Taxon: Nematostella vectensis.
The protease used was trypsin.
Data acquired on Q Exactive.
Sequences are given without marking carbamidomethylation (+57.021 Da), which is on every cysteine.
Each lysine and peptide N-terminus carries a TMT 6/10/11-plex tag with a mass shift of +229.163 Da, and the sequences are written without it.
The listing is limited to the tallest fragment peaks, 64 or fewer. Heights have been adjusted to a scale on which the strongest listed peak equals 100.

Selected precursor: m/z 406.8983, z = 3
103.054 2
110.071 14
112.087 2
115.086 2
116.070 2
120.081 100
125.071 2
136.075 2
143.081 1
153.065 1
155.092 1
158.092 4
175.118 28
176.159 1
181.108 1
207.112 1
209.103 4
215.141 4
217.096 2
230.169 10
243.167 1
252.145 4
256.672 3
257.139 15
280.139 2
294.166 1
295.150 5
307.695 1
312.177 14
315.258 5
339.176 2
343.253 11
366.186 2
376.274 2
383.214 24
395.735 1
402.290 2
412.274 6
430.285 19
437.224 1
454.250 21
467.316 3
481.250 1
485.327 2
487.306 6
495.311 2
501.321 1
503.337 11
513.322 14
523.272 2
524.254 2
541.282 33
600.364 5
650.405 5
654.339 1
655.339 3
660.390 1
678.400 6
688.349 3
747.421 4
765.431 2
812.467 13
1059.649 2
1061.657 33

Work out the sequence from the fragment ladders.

Converting the precursor at m/z 406.8983 (3+) to neutral mass gives 1217.673 Da.

From the C-terminus, the y series, with water plus one proton (19.018) as its origin:
y1 175.118: +156.100 = R
y2 312.177: +137.059 = H
y3 383.214: +71.037 = A
y4 454.250: +71.036 = A
y5 541.282: +87.032 = S
y6 688.349: +147.067 = F
Taking the last y ion from MH+ leaves 530.33 = an open gap

The b ions, taken from the N-terminus, build up from a proton (1.007):
b1 343.253: +342.246 = L/I with the terminal +229.16
b2 430.285: +87.032 = S
b4 678.400: +248.115 = a gap that fits F + T (order open)
b5 765.431: +87.031 = S

Given the precursor mass, the b ion at 430.285 and the y ion at 688.349 break bonds that are 101.05 apart: T

It matches LSTFSAAHR, which is 1217.672 Da by calculation. The steps do not tell L from I, so the letters chosen there are not shown by the ladders.

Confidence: near certain
Matched peaks:
* 110.071 = immonium H
* 112.087 = immonium R-NH3
* 115.086 = int AA-CO
* 120.081 = immonium F
* 143.081 = int AA
* 158.092 = y1-NH3
* 175.118 = y1
* 181.108 = int AH-CO
* 209.103 = int AH
* 230.169 = cleaved tag
* 280.139 = int AAH
* 294.166 = y2-H2O
* 295.150 = y2-NH3
* 312.177 = y2
* 315.258 = a1
* 343.253 = b1
* 366.186 = y3-NH3
* 383.214 = y3
* 402.290 = a2
* 412.274 = b2-H2O
* 430.285 = b2
* 437.224 = y4-NH3
* 454.250 = y4
* 503.337 = a3
* 513.322 = b3-H2O
* 523.272 = y5-H2O
* 524.254 = y5-NH3
* 541.282 = y5
* 650.405 = a4
* 660.390 = b4-H2O
* 678.400 = b4
* 688.349 = y6
* 747.421 = b5-H2O
* 765.431 = b5